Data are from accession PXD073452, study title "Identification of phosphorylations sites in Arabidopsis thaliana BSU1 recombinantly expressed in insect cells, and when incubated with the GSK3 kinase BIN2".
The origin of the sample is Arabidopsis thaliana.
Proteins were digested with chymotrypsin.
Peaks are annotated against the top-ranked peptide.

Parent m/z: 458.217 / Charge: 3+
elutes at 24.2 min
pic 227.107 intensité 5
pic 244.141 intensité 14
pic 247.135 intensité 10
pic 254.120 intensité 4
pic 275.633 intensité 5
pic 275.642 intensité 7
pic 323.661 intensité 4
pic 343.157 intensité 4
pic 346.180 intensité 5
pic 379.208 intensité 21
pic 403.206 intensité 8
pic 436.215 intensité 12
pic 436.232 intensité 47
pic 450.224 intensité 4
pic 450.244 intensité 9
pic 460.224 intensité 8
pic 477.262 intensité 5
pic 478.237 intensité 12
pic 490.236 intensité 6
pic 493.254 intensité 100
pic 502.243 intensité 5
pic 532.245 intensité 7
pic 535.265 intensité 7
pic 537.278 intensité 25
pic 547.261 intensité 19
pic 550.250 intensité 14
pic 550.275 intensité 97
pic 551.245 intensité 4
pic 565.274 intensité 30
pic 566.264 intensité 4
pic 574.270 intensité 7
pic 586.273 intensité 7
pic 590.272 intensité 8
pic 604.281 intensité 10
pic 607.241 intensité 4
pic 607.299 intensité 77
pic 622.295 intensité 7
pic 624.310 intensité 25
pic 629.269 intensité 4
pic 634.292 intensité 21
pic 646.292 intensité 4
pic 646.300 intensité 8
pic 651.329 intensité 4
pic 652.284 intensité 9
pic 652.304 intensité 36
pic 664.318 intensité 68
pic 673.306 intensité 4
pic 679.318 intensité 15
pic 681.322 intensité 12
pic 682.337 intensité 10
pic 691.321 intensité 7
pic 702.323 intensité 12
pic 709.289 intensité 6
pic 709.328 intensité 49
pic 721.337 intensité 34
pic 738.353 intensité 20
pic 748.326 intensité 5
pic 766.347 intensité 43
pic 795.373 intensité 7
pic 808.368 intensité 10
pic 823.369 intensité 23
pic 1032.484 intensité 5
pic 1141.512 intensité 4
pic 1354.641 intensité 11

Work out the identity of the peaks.
244.141 [b_2] | 275.642 [y_6²⁺] | 379.208 [y_3] | 436.232 [y_4] | 450.244 [a_4] | 478.237 [b_4] | 493.254 [y_5] | 537.278 [a_5] | 547.261 [b_5-H2O] | 550.275 [y_6] | 565.274 [b_5] | 590.272 [y_7-NH3] | 604.281 [b_14²⁺] | 607.299 [y_7] | 624.310 [a_6] | 634.292 [b_6-H2O] | 652.304 [b_6] | 664.318 [y_8] | 691.321 [b_7-H2O] | 709.328 [b_7] | 721.337 [y_9] | 738.353 [a_8] | 766.347 [b_8] | 795.373 [a_9] | 808.368 [y_10] | 823.369 [b_9]

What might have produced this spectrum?
SRFSSSGGGGGGGRF
Confidence in the match: 99%

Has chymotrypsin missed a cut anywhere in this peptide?
The number of missed sites is 1: after F3.

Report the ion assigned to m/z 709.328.
The peak at m/z 709.328 is the ion b_7, which here means the first 7 residues (SRFSSSG), charge 1+.

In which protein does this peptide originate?
Keratin, type I cytoskeletal 9 (KRT9, P35527, Homo sapiens), residues 33 to 47.

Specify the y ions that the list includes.
y3, y4, y5, y6, y7, y8, y9 and y10.